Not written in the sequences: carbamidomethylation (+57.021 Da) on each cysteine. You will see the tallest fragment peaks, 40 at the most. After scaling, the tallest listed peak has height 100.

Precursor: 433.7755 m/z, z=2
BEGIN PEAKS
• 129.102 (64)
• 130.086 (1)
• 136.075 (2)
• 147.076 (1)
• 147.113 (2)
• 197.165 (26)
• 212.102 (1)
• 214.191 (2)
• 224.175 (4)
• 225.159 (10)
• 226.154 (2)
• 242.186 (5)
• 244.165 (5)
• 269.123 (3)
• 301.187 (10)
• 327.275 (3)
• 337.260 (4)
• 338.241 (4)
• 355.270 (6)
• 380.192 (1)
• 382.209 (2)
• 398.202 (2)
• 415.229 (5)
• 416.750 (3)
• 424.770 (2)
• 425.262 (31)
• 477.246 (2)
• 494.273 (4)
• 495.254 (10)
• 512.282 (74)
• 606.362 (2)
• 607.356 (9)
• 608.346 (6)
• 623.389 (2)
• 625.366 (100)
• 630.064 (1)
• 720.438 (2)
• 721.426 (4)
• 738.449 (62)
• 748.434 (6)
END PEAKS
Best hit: KILPNGPK
Certainty: high, 99%
Mods: none
Elemental formula: C40H71N11O10
Precursor mass error: -2.4 ppm
Backbone bonds with an ion: 7 of 7
Organism: Homo sapiens
Precursor neutral mass: 865.536 Da
Order taken from the database: none
Ions assigned:
BEGIN PEAKS
• 129.102 (64) [y1-H2O]
• 130.086 (1) [y1-NH3]
• 136.075 (2) [unassigned]
• 147.076 (1) [unassigned]
• 147.113 (2) [y1]
• 197.165 (26) [unassigned]
• 212.102 (1) [PN internal]
• 214.191 (2) [a2]
• 224.175 (4) [b2-H2O]
• 225.159 (10) [b2-NH3]
• 226.154 (2) [y2-H2O]
• 242.186 (5) [b2]
• 244.165 (5) [y2]
• 269.123 (3) [PNG internal]
• 301.187 (10) [y3]
• 327.275 (3) [a3]
• 337.260 (4) [b3-H2O]
• 338.241 (4) [b3-NH3]
• 355.270 (6) [b3]
• 380.192 (1) [unassigned]
• 382.209 (2) [LPNG internal]
• 398.202 (2) [y4-NH3]
• 415.229 (5) [y4]
• 416.750 (3) [unassigned]
• 424.770 (2) [prec-H2O++]
• 425.262 (31) [prec-NH3++]
• 477.246 (2) [unassigned]
• 494.273 (4) [unassigned]
• 495.254 (10) [y5-NH3]
• 512.282 (74) [y5]
• 606.362 (2) [b6-NH3]
• 607.356 (9) [unassigned]
• 608.346 (6) [unassigned]
• 623.389 (2) [b6]
• 625.366 (100) [y6]
• 630.064 (1) [unassigned]
• 720.438 (2) [b7]
• 721.426 (4) [y7-NH3]
• 738.449 (62) [y7]
• 748.434 (6) [unassigned]
END PEAKS

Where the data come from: Taxonomy: Homo sapiens. The protease here was trypsin. Fragmentation = HCD.